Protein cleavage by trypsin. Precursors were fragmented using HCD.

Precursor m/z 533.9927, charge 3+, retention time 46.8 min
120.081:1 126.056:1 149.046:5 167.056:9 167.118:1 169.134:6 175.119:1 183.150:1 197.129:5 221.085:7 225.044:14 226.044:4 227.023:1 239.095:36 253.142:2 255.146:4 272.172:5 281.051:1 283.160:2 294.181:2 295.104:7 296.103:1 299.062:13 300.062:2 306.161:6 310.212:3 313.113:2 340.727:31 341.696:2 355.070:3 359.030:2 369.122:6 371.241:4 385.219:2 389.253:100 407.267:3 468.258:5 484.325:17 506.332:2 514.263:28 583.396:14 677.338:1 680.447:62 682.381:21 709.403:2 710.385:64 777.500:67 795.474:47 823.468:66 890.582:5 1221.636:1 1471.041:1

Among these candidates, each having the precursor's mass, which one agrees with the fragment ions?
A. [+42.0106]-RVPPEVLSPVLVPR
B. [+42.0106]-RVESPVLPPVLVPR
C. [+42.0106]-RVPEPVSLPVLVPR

Answer B: [+42.0106]-RVESPVLPPVLVPR. The counts of b and y ions that match are 7 for A, 14 for B and 7 for C.

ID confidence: very strong, 99%
Annotation: int(PV-CO) at 169.134 | y1 at 175.119 | int(PV) at 197.129 | y2-NH3 at 255.146 | y2 at 272.172 | int(PPV) at 294.181 | b5^2 at 306.161 | int(PVL) at 310.212 | y6^2 at 340.727 | y3 at 371.241 | y7^2 at 389.253 | int(PVLP) at 407.267 | y4 at 484.325 | int(PPVLV) at 506.332 | b4 at 514.263 | y5 at 583.396 | y6 at 680.447 | b6 at 710.385 | y7 at 777.500 | a7 at 795.474 | b7 at 823.468 | y8 at 890.582